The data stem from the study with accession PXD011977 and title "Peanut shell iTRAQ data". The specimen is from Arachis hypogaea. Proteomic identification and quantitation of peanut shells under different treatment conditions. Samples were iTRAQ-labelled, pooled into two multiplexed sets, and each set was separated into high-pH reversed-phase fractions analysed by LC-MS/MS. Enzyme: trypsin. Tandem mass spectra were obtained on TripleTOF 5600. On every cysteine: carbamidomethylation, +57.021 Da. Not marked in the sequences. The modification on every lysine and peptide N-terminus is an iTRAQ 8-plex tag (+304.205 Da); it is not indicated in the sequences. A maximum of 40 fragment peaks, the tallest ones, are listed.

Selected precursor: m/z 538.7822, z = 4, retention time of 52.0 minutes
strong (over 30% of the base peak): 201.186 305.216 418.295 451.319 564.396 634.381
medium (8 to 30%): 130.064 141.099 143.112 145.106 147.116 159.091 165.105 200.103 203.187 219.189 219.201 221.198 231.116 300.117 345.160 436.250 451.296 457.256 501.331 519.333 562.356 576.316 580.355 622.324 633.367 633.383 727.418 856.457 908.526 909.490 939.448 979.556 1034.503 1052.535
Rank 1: MWTESIMLEFEK, 99%
Modified residues: only the fixed ones
Molecular formula: C84[13C]14H154N20[15N]2O27S2
Error: -9.7 ppm
Explained intensity: 32%
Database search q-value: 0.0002
Order not fixed by the main ion series: T3-S5, M7-L8
Interpreted peaks: 451.319 = y1, 580.355 = y2, 727.418 = y3, 856.457 = y4, 436.250 = b1, 622.324 = b2, 939.448 = b5, 1052.535 = b6, 562.356 = y2-18, 1034.503 = b6-18, 159.091 = imm(W)